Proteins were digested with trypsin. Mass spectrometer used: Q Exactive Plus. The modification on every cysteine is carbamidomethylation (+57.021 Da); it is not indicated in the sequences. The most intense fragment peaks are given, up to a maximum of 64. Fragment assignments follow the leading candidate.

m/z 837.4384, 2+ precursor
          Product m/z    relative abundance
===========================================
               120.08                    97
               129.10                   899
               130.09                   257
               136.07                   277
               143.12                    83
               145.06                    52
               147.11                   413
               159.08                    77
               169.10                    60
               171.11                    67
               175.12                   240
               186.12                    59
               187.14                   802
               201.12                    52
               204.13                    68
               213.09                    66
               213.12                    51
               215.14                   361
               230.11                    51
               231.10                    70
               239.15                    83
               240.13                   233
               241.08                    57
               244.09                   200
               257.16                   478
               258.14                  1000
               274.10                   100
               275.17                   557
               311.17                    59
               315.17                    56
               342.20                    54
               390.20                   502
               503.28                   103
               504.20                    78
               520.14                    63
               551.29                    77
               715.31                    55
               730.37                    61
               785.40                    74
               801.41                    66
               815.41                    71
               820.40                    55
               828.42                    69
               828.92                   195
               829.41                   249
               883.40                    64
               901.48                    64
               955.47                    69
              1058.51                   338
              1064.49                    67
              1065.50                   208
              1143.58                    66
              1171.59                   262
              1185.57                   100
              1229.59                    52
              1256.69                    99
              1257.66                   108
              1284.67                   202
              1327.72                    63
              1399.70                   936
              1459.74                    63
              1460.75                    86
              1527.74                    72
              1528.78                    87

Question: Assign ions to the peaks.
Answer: 129.10: y1-H2O, 130.09: y1-NH3, 147.11: y1, 187.14: a2, 213.09: int(TE-H2O), 215.14: b2, 231.10: int(TE), 244.09: int(DQ), 257.16: y2-H2O, 258.14: y2-NH3, 275.17: y2, 390.20: y3, 503.28: y4, 730.37: y12 2+, 801.41: b7, 828.42: prec-H2O 2+, 828.92: prec-NH3 2+, 1058.51: b9, 1171.59: b10, 1284.67: b11, 1399.70: b12, 1459.74: y12, 1460.75: y12 iso1, 1527.74: b13

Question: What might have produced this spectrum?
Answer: TLTEAERQELIDQK [very strong, 98%]

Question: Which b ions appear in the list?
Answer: b2, b7, b9, b10, b11, b12 and b13.